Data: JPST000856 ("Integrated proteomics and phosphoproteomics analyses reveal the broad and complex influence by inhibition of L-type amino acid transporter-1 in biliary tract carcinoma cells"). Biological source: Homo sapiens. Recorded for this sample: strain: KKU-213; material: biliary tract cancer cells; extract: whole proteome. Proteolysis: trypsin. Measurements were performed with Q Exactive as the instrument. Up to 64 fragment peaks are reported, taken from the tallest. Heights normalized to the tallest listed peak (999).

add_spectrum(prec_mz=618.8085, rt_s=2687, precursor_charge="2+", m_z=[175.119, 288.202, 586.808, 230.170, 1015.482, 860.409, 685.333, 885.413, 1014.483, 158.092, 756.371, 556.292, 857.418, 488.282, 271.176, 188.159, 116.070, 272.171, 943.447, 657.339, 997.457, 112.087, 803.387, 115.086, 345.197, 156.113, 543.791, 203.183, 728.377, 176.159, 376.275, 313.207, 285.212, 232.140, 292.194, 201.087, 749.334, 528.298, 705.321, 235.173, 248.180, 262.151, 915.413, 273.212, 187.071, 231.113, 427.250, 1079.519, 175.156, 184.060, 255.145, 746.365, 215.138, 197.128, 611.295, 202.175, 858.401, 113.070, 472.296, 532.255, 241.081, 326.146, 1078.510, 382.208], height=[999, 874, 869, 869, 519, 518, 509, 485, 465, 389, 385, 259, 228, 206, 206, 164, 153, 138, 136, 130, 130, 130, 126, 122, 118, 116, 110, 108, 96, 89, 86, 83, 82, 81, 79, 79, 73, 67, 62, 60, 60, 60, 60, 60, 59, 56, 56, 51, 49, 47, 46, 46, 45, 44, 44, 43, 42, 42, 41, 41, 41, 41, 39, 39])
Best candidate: [TMT6plex]-M[Oxidation]GGEEAEIR
Certainty: near certain, 99%
Lower-ranked matches: nothing close
Modifications: a TMT 6/10/11-plex tag on the N-terminus and oxidation on M1 | Precursor error: +0.4 ppm | Intensity explained: 61% | Backbone bonds with an ion: 6 of 8 | Source protein: ATP-dependent RNA helicase A (DHX9, Q08211) | Stretches of unproven order: A6-E7
Annotation: y1 (175.119) | y2 (288.202) | y4 (488.282) | y6 (746.365) | y7 (803.387) | y8 (860.409) | b5 (749.334) | y1-NH3 (158.092) | y2-NH3 (271.176) | b3-CH4SO (427.250) | b4-CH4SO (556.292) | b5-CH4SO (685.333) | b6-CH4SO (756.371) | b7-CH4SO (885.413) | precursor-CH4SO++ (586.808) | R-NH3 immonium (112.087) | intact tag (230.170)